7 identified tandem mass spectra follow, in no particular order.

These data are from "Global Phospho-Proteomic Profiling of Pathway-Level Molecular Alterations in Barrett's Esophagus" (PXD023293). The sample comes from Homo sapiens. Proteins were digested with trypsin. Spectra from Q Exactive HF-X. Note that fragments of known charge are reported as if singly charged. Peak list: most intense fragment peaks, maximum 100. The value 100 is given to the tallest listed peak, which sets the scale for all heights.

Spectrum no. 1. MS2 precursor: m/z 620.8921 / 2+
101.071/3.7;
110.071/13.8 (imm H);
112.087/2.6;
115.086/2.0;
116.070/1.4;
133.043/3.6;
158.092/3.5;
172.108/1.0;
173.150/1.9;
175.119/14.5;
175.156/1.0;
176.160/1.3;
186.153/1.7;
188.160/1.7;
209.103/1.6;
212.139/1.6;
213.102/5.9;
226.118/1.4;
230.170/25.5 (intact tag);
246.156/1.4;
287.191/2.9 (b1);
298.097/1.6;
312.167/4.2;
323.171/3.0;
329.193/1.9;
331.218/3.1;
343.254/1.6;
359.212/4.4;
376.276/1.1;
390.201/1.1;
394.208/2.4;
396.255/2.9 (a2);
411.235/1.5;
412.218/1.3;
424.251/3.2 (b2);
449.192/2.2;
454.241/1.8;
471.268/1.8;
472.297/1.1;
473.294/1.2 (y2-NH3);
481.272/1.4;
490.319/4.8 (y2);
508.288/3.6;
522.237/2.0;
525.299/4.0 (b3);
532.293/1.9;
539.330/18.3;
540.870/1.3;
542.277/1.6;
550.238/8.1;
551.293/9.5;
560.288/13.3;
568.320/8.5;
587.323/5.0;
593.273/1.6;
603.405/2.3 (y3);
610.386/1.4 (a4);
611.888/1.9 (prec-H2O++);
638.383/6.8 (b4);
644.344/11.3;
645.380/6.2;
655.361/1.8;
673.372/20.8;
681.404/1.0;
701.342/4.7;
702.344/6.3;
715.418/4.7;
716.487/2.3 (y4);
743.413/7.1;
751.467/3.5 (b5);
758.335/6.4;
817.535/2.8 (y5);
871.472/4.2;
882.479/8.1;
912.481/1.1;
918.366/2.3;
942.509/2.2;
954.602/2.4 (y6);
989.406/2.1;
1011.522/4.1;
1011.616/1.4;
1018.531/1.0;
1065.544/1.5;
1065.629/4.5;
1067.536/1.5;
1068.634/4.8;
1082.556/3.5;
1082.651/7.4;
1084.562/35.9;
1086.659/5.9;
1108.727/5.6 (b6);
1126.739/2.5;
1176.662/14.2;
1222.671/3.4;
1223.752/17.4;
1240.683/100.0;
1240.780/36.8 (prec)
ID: (+229.16)-GHTLIK(+229.16)N 90%

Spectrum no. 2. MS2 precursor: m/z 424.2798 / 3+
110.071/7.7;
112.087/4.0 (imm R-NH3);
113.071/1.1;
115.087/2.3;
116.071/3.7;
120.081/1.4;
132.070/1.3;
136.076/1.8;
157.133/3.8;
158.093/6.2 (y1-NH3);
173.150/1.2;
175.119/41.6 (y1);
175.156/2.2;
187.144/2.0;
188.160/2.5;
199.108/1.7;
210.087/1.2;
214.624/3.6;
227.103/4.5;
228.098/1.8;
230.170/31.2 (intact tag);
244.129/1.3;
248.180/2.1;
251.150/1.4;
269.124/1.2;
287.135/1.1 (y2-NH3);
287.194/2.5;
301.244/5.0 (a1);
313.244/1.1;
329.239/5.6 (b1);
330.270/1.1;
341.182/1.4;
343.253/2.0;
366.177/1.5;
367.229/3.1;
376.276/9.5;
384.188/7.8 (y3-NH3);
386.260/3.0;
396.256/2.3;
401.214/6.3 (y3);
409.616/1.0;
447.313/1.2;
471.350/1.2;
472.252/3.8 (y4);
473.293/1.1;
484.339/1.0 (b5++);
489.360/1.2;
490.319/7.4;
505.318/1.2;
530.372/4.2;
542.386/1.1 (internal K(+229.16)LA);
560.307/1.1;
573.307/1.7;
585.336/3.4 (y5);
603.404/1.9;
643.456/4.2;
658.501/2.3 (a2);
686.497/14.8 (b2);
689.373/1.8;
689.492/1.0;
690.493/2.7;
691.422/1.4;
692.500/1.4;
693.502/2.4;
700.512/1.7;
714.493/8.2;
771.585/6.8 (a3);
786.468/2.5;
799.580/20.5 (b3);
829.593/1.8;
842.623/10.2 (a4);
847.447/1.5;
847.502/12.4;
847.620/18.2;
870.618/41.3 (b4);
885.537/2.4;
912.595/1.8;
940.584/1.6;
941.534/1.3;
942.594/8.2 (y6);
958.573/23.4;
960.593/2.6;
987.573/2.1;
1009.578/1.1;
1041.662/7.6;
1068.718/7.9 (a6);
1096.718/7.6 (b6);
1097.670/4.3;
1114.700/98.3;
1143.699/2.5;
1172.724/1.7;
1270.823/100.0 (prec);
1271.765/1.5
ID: (+229.16)-VK(+229.16)LAPER 99%

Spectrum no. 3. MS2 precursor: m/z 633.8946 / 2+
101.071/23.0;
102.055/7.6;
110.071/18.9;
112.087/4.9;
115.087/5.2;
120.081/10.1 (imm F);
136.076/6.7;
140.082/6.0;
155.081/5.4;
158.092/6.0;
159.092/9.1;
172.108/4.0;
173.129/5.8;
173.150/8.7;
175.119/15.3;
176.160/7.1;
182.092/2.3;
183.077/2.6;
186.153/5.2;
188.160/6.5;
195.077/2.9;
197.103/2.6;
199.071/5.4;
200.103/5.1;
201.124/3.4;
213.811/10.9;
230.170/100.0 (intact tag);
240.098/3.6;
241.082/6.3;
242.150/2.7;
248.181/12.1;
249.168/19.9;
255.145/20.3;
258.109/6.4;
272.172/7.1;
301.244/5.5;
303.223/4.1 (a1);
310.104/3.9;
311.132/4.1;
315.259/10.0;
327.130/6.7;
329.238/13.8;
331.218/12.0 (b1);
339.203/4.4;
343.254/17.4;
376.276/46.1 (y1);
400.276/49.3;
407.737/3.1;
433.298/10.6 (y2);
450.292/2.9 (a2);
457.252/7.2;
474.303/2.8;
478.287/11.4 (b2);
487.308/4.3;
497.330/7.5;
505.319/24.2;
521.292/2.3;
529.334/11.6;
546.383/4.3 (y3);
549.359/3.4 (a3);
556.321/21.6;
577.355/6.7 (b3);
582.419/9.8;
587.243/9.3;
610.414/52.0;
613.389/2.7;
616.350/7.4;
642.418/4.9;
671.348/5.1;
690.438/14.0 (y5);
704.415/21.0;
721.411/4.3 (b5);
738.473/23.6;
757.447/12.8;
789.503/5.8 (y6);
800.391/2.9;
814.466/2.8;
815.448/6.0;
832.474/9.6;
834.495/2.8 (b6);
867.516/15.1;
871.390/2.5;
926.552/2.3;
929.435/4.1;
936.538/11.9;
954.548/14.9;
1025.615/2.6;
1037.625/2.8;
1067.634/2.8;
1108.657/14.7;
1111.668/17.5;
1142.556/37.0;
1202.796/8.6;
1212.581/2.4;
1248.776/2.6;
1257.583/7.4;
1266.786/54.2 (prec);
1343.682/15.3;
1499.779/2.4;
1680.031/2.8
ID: (+229.16)-TFVGSLGK(+229.16) 90%

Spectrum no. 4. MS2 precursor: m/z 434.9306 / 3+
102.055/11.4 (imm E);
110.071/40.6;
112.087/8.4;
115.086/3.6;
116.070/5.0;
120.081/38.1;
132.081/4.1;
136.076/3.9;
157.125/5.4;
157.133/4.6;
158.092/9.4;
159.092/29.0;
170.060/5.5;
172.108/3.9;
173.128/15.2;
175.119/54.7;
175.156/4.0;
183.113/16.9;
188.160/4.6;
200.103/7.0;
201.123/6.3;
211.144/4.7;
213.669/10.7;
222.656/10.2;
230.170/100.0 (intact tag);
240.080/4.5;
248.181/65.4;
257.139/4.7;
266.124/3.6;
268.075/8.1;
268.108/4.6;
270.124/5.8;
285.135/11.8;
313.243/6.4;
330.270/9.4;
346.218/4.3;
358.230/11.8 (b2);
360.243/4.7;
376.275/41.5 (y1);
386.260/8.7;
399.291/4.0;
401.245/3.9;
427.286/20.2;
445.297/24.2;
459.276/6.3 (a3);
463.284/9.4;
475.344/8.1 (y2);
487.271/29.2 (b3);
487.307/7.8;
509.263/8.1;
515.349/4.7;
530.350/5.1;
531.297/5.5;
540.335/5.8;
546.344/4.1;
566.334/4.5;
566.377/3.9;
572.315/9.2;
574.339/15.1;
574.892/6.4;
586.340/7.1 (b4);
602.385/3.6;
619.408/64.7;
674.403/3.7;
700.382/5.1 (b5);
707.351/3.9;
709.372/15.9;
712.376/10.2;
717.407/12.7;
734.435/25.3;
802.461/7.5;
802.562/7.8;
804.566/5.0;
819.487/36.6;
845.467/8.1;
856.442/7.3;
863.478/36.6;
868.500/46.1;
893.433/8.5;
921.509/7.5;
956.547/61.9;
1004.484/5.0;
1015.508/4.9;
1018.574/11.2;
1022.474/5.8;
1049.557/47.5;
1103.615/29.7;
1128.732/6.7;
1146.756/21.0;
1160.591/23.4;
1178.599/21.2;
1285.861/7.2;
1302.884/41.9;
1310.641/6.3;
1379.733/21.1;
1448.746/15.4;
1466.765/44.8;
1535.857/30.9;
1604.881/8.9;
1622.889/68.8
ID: (+229.16)-GAEVNQVK(+229.16) 90%

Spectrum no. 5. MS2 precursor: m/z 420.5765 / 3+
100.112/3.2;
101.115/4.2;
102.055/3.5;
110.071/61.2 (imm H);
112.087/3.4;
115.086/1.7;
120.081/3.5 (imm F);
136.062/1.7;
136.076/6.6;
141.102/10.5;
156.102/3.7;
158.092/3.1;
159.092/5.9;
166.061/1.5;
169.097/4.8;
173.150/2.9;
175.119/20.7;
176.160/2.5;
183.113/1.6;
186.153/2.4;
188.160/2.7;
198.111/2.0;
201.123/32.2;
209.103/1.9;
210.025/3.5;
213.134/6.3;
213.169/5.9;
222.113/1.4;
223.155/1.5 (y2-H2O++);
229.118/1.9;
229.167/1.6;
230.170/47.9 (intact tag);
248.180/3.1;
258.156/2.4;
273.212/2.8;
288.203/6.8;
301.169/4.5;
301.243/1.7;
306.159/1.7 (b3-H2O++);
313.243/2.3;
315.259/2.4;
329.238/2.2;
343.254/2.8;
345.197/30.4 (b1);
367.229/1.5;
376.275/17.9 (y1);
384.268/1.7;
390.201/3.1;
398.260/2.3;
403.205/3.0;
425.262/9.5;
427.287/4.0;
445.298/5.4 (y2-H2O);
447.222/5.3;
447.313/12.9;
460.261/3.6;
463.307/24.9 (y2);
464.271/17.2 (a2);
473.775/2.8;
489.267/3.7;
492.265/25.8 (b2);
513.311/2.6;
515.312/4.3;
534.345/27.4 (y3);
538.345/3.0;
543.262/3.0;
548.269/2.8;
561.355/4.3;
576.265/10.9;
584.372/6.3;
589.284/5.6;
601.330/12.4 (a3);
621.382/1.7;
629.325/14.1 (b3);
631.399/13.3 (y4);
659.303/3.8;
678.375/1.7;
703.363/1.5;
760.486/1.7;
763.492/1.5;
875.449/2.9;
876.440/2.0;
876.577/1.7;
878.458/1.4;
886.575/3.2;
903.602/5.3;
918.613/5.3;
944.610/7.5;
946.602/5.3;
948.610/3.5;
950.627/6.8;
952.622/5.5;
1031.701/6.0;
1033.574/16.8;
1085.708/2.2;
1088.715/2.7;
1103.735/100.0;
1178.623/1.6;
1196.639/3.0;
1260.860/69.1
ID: (+229.16)-DFHPASK(+229.16) 99%

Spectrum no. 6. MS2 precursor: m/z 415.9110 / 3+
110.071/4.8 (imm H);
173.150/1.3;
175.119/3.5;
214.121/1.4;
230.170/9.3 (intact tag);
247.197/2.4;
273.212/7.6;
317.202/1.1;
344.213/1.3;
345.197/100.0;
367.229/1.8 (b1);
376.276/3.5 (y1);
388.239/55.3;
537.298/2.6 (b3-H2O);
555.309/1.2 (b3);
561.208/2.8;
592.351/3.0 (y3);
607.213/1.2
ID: (+229.16)-HSTVSEK(+229.16) 90%

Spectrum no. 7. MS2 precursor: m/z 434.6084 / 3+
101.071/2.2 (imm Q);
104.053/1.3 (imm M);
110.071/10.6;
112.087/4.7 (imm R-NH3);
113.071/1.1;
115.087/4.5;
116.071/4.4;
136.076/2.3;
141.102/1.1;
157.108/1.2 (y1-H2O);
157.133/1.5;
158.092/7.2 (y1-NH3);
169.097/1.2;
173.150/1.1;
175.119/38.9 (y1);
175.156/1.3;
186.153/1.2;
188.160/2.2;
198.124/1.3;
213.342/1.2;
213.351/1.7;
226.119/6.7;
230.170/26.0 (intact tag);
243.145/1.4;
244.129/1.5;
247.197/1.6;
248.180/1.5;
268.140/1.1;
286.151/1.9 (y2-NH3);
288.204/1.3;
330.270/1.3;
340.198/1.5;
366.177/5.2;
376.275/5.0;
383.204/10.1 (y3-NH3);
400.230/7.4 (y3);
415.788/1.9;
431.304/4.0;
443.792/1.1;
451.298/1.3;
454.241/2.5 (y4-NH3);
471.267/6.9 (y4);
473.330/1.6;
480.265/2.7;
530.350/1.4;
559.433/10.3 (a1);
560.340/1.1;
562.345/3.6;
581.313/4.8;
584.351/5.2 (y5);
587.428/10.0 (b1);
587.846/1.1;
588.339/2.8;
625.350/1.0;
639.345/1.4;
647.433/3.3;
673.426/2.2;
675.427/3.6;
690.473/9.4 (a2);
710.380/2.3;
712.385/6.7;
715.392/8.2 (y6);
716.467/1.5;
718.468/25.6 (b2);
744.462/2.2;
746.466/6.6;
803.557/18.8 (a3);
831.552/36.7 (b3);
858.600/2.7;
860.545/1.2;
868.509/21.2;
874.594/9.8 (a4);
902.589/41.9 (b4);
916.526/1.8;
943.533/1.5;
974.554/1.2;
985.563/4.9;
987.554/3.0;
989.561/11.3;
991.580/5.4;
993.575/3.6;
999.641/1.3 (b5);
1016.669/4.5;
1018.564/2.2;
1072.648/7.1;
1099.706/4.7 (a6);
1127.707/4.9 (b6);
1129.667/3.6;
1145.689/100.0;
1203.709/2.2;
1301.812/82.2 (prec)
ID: (+229.16)-K(+229.16)MIAPQR 99%